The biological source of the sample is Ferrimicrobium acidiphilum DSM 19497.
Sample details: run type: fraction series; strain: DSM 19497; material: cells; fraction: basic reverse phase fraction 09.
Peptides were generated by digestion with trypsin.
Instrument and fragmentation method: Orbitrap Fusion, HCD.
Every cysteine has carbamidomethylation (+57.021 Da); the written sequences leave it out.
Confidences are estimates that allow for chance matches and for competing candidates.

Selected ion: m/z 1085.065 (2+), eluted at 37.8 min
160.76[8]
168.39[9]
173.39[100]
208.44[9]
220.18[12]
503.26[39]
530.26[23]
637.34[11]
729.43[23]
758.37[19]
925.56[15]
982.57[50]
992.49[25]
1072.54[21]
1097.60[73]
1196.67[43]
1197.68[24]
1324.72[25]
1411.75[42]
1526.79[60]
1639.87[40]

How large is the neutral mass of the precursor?
2168.115 Da; that is (m/z − 1.00728) times 2.

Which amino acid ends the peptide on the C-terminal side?
That is arginine (R).

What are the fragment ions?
{"503.26": "y_5", "530.26": "b_5", "729.43": "y_7", "758.37": "b_7", "925.56": "y_9", "982.57": "y_10", "1072.54": "b_10", "1097.60": "y_11", "1196.67": "y_12", "1324.72": "y_13", "1411.75": "y_14", "1526.79": "y_15", "1639.87": "y_16"}

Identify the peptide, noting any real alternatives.
IMGEVIDSQVDGPVLIEAGAR
Conf.: secure, 99%

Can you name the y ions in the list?
y5, y7, y9, y10, y11, y12, y13, y14, y15 and y16.

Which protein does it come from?
Glucose-1-phosphate thymidylyltransferase (rmlA, A0A0D8FY68), residues 244 to 264.

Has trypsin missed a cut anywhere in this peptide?
No site was missed.